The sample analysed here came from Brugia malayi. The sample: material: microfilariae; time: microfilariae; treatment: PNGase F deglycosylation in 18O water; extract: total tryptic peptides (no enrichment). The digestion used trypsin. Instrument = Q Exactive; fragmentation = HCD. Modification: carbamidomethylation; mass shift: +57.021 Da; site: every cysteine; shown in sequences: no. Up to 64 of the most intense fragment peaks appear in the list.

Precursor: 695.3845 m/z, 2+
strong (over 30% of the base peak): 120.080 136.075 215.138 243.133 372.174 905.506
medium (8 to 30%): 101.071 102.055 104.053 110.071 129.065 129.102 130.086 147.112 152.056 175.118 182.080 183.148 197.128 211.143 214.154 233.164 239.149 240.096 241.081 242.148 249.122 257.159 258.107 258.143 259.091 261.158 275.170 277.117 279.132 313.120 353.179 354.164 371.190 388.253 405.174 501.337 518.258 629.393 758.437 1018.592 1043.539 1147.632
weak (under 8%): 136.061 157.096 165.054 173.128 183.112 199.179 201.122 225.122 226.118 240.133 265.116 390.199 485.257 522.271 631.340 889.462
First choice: LEEIFEQLIQK
Match confidence: confident
Elemental formula: C64H104N14O20 | Precursor error: -0.5 ppm | Intensity explained: 72% | Cleavages seen: 9 of 10 | Source protein: BMA-NPP-6, isoform b (bma-npp-6, A0A0J9XTW7) | Residues: 1153-1163 | Precursor neutral mass: 1388.754 Da | Order taken from the database: L1-E2
Fragment annotation: Q immonium at 101.071 | E immonium at 102.055 | F immonium at 120.080 | y1-H2O at 129.102 | y1-NH3 at 130.086 | y1 at 147.112 | internal QL-CO at 214.154 | a2 at 215.138 | b2-H2O at 225.122 | internal IF-CO at 233.164 | internal EQ-H2O at 240.096 | internal EE-H2O at 241.081 | internal QL at 242.148 | b2 at 243.133 | internal FE-CO at 249.122 | y2-H2O at 257.159 | internal EQ at 258.107 | y2-NH3 at 258.143 | internal EE at 259.091 | internal IF at 261.158 | y2 at 275.170 | internal FE at 277.117 | internal EQL-H2O at 353.179 | b3-H2O at 354.164 | internal EQL at 371.190 | b3 at 372.174 | y3 at 388.253 | internal EIF at 390.199 | internal FEQ at 405.174 | b4 at 485.257 | y4 at 501.337 | internal IFEQ at 518.258 | y5 at 629.393 | y6 at 758.437 | y7 at 905.506 | y8 at 1018.592 | y9 at 1147.632